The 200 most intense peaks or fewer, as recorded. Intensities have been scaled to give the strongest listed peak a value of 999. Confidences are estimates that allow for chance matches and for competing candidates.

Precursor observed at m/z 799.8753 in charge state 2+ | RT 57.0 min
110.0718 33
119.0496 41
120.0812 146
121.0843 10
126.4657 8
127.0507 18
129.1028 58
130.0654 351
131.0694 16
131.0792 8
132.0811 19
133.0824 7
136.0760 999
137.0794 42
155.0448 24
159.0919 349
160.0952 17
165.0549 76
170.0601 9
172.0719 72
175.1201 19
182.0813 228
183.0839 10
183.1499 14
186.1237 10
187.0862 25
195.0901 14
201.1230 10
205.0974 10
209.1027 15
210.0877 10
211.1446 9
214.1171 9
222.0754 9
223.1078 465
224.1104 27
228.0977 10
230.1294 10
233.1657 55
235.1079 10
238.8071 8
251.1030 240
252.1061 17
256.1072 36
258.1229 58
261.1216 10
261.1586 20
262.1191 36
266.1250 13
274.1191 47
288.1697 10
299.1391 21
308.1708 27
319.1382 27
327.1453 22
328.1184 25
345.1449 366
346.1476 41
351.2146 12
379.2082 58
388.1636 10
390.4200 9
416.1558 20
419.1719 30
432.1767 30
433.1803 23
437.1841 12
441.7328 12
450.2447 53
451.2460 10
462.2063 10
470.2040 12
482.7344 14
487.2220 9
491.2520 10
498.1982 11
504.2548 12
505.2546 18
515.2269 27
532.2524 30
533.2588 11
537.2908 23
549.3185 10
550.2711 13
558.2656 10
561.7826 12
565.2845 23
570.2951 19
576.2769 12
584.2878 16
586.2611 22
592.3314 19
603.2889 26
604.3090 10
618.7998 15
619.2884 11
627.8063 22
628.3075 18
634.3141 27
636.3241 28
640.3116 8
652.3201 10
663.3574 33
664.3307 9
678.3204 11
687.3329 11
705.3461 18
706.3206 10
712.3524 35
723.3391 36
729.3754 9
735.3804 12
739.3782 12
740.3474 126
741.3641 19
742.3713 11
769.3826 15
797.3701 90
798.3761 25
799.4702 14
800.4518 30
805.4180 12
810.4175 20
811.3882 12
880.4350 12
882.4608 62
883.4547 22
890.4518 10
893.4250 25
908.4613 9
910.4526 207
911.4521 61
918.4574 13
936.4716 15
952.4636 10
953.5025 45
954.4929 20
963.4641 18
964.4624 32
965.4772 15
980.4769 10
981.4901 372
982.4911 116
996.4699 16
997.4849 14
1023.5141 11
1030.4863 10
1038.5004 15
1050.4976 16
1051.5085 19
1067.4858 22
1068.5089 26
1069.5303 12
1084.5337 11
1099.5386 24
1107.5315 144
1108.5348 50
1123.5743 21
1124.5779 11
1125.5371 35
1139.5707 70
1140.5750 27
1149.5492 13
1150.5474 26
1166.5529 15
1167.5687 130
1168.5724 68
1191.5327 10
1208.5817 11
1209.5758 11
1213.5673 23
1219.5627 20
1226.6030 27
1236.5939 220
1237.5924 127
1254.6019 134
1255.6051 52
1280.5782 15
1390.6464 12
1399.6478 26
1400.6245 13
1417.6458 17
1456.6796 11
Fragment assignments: y1 +Y 182.0813 | y2 +Y 345.1449 | y3 +S 432.1767 | y9 1067.4858 | y10 +V 1166.5529 | b2 +GN 172.0719 | b3 +F 319.1382 | b5 +NV 532.2524 | b6 +A 603.2889 | b7 +H 740.3474 | b8 +G 797.3701 | b9 +L 910.4526 | b10 +A 981.4901 | b10^2 491.2520 | b11 +W 1167.5687 | b11^2 584.2878 | b12 +S 1254.6019 | b12^2 627.8063 | b2-NH3 155.0448 | b4-NH3 416.1558 | b5-NH3 515.2269 | b6-NH3 586.2611 | b9-NH3 893.4250 | b10-NH3 964.4624 | b10-NH3^2 482.7344 | b11-H2O 1149.5492 | b11-NH3 1150.5474 | b12-H2O 1236.5939 | b12-H2O^2 618.7998 | b12-NH3^2 619.2884 | b13-H2O 1399.6478 | a5 504.2548 | a7 712.3524 | a9 882.4608 | a11 1139.5707 | a12 1226.6030 | NV-CO internal 186.1237 | AH internal 209.1027 | NV internal 214.1171 | SY-CO internal 223.1078 | AW-CO internal 230.1294 | SY internal 251.1030 | WS-H2O internal 256.1072 | AW internal 258.1229 | NF internal 262.1191 | AHG internal 266.1250 | WS internal 274.1191 | VAH internal 308.1708 | AHGL internal 379.2082 | WSY-H2O internal 419.1719 | WSY internal 437.1841 | H immonium 110.0718 | F immonium 120.0812 | Y immonium 136.0760 | W immonium 159.0919 | F immonium isotope 121.0843 | Y immonium isotope 137.0794 | W immonium isotope 160.0952 | y1 isotope 183.0839 | SY-CO internal isotope 224.1104 | SY internal isotope 252.1061 | y2 isotope 346.1476 | b5 isotope 533.2588 | b12^2 isotope 628.3075 | b8 isotope 798.3761 | b9 isotope 911.4521 | b10 isotope 982.4911 | a11 isotope 1140.5750 | b11 isotope 1168.5724 | b12-H2O isotope 1237.5924 | b12 isotope 1255.6051
Possible sequences:
1) GNFNVAHGLAWSYY (99%)
Mods: none
Chemical formula: C76H99N19O20
Calculated mass: 1597.7314 Da
Error: +2.9 ppm
Bond coverage: 12 of 13
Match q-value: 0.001
Protein match: Stimulator of interferon genes protein (STING1, Q86WV6)
Cleavage: one end was not made by the enzyme
Order not shown by the fragments: G1-N2

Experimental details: Sample organism: Homo sapiens. Digestion protease: trypsin. Note that the data were acquired on Q Exactive with HCD fragmentation.